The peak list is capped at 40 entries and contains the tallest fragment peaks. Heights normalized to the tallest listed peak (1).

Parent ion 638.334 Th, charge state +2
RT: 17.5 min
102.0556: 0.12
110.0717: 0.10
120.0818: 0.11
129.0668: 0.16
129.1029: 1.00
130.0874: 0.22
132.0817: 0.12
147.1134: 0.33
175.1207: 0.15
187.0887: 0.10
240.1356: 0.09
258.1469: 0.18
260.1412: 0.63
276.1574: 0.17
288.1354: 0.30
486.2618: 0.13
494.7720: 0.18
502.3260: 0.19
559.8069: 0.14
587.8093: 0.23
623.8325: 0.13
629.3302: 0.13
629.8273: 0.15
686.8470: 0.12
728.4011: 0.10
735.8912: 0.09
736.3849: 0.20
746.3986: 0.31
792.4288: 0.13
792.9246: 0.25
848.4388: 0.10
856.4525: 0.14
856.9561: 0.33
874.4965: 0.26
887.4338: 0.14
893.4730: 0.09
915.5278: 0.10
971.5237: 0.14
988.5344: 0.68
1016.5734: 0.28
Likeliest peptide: TWNKEDLLEK (near certain, 99%)
Mods: none | Molecular formula: C57H90N14O19 | Explained intensity: 63% | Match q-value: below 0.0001 | Source protein: Aminotransferase class-III (DEACI_1161, A0A8S0XVT4) | Location: 9-18 | Protein's organism: Acididesulfobacillus acetoxydans | Measured neutral mass: 1274.653 Da | Order not shown by the fragments: E5-D6
Fragment matches: 129.1029 (y1-18), 988.5344 (y8), 260.1412 (a2), 147.1134 (y1), 746.3986 (y6), 288.1354 (b2), 874.4965 (y7), 587.8093 (y9^2), 130.0874 (y1-17), 502.3260 (y4), 258.1469 (y2-18), 494.7720 (y8^2), 276.1574 (y2), 629.8273 (parent-17^2), 887.4338 (b7), 629.3302 (parent-18^2), 486.2618 (y8-17^2), 102.0556 (imm(E))

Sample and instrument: Species sampled: Acididesulfobacillus acetoxydans. Sample details: strain: DSM 29876; material: cells; medium: anoxic basal medium with glycerol and yeast extract; time: mid-exponential phase; treatment: nitrate as electron acceptor (20 mM nitrate). Protease used: trypsin. The instrument in this experiment was Orbitrap Exploris 480; ions were fragmented by HCD.